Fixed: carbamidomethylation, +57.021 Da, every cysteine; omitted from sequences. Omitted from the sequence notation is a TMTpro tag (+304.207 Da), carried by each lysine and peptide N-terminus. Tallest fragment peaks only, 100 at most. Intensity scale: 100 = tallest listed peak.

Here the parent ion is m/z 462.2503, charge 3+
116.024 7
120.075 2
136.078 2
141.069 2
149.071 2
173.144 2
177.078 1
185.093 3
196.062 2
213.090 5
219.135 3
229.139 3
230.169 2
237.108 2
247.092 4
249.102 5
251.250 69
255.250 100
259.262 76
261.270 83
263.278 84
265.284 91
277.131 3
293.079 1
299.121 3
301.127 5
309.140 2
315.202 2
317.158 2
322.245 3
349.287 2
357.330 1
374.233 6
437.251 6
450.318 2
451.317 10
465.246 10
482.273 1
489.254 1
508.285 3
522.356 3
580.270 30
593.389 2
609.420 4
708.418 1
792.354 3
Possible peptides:
  CDPDAAK (0.90)
Mods: only the fixed ones
Intensity explained: 10%
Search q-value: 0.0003
Order not shown by the fragments: none
Fragment matches: 437.251 -> a1; 451.317 -> y1; 465.246 -> b1; 522.356 -> y2; 580.270 -> b2; 593.389 -> y3; 708.418 -> y4; 792.354 -> b4

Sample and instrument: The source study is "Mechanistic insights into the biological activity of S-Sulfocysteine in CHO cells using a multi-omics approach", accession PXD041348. Sample organism: Cricetulus griseus. The sample: run type: fraction series; strain: CHO-K1 GS; material: cells; extract: tryptic peptides, high pH reversed-phase fraction; fraction: fraction 1. Proteins were cut into peptides with trypsin. MS/MS acquired on timsTOF Pro.